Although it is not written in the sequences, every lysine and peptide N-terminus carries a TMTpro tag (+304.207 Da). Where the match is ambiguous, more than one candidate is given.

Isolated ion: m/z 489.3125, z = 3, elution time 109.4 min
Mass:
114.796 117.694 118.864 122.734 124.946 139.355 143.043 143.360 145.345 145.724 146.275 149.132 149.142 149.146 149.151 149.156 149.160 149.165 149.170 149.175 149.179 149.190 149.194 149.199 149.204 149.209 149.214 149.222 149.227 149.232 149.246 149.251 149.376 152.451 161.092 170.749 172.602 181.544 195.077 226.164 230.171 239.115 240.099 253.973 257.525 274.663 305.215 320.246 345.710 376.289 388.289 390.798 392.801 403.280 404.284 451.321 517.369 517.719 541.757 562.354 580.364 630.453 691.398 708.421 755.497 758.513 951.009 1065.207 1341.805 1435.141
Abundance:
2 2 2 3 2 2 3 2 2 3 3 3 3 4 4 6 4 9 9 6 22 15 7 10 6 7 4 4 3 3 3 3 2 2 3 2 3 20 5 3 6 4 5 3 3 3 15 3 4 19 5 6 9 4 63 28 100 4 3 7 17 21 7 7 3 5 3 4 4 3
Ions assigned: 226.164 = y1++ | 305.215 = whole tag | 345.710 = y3-H2O++ | 376.289 = a1 | 404.284 = b1 | 451.321 = y1 | 517.369 = b2 | 562.354 = y2-H2O | 580.364 = y2 | 630.453 = b3 | 691.398 = y3-NH3 | 708.421 = y3 | 758.513 = b4
Likeliest peptide: VLLQQEK (0.99)
PTMs: only the fixed ones | Formula: C54[13C]14H118N12[15N]4O18 | Calculated mass: 1464.9161 Da | Intensity explained: 52% | Bonds covered: 6 of 6 | Source protein: Calcium-independent phospholipase A2-gamma (Pnpla8, Q8K1N1) | Location: 340-346 | Protein's organism: Mus musculus | Measured neutral mass: 1464.916 Da | Order not shown by the fragments: none

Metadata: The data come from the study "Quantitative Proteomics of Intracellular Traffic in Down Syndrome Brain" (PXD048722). The sample was obtained from Mus musculus. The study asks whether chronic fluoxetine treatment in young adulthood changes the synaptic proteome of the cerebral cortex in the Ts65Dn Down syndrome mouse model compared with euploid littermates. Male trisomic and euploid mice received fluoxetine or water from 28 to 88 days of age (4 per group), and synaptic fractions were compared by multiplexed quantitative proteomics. Experimental condition: strain: Ts65Dn x B6C3F1 offspring; material: cerebral cortex synaptic fraction; extract: Triton-insoluble synaptic fraction. Proteolytic enzyme: trypsin. Spectra from Orbitrap Fusion.